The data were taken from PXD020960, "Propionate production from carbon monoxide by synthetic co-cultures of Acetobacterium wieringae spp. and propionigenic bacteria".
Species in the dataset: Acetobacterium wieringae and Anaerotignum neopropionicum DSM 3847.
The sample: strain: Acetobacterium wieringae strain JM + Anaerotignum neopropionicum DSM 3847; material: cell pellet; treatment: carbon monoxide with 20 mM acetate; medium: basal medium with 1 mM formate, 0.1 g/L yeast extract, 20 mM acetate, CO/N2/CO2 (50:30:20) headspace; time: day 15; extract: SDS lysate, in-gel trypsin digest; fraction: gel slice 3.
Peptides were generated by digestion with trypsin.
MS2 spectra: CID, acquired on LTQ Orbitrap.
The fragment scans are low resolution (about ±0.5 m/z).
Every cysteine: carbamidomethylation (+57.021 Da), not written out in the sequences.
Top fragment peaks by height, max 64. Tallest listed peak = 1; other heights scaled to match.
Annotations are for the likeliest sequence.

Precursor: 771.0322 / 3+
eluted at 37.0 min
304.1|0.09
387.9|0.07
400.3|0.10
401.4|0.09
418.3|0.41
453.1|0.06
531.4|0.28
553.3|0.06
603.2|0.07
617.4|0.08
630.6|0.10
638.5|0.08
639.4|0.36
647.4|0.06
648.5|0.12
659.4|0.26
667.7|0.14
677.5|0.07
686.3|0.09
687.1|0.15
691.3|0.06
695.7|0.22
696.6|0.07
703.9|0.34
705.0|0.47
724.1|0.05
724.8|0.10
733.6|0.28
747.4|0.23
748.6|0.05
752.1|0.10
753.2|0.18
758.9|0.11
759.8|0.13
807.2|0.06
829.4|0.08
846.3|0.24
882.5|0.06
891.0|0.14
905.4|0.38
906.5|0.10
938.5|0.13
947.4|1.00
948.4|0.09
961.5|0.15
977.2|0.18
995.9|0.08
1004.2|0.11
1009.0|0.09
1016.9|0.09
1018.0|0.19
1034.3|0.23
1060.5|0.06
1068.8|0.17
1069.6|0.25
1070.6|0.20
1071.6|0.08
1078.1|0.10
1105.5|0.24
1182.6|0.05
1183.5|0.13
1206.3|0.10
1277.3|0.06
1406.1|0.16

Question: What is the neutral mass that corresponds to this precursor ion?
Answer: The m/z less the proton mass (1.00728), all multiplied by 3, is 2310.075 Da.

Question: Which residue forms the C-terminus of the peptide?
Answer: Arginine, symbol R.

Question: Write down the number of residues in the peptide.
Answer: It has 19 residues.

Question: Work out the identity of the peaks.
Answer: 304.1 is y_2, 387.9 is y_6^2+, 400.3 is y_3-H2O, 418.3 is y_3, 453.1 is y_7^2+, 531.4 is y_4, 553.3 is y_9^2+, 617.4 is y_10^2+, 630.6 is b_11-H2O^2+, 639.4 is b_11^2+, 659.4 is y_5, 667.7 is y_11^2+, 703.9 is b_12^2+, 733.6 is y_12^2+, 747.4 is b_6, 748.6 is b_6 isotope, 829.4 is b_7-NH3, 846.3 is b_7, 891.0 is b_15^2+, 905.4 is y_7, 906.5 is y_7 isotope, 938.5 is b_16-H2O^2+, 947.4 is b_16^2+, 961.5 is y_16^2+, 1009.0 is y_17-H2O^2+, 1018.0 is y_17^2+, 1034.3 is y_8, 1105.5 is y_9

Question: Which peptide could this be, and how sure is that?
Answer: YILDNQVMTQAEMDQLNER
Probability correct: 99%
Could also be: none found

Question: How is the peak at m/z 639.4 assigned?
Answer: The ion observed at m/z 639.4 is b_11^2+. It represents the first 11 residues (YILDNQVMTQA), charge 2+.

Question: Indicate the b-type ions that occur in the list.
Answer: b6, b7, b11, b12, b15 and b16.